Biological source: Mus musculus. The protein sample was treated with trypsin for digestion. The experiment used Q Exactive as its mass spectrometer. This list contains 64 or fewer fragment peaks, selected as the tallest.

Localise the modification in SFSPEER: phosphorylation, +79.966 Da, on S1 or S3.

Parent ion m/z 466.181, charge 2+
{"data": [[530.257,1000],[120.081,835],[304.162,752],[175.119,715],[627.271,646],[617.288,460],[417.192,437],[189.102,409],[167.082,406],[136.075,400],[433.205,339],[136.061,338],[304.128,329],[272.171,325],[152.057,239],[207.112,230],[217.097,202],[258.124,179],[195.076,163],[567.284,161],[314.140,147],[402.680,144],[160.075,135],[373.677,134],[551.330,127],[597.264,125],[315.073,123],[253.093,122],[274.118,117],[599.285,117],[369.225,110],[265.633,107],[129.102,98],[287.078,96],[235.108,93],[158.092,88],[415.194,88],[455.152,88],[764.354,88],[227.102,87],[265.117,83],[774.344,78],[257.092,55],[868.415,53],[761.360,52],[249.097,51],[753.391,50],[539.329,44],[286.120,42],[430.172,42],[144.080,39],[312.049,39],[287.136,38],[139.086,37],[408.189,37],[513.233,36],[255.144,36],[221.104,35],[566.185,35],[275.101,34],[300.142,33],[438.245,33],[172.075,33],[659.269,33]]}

It is S1, and not S3, that fits b2 at 315.073, y5 at 617.288 and y6 at 764.354. The residue carrying it is S1: S(+79.97)FSPEER.

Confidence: almost certain
Ion assignments: 175.119 y1 | 304.162 y2 | 433.205 y3 | 530.257 y4 | 265.633 y4++ | 617.288 y5 | 764.354 y6 | 315.073 b2 | 158.092 y1-NH3 | 287.136 y2-NH3 | 415.194 y3-H2O | 513.233 y4-NH3 | 599.285 y5-H2O | 300.142 y5-H2O++ | 373.677 y6-H2O++ | 217.097 b2-H3PO4 | 304.128 b3-H3PO4 | 659.269 b6-H3PO4 | 287.078 a2 | 417.192 parent-H3PO4++ | 207.112 internal FS-CO | 227.102 internal PE | 235.108 internal FS | 120.081 imm F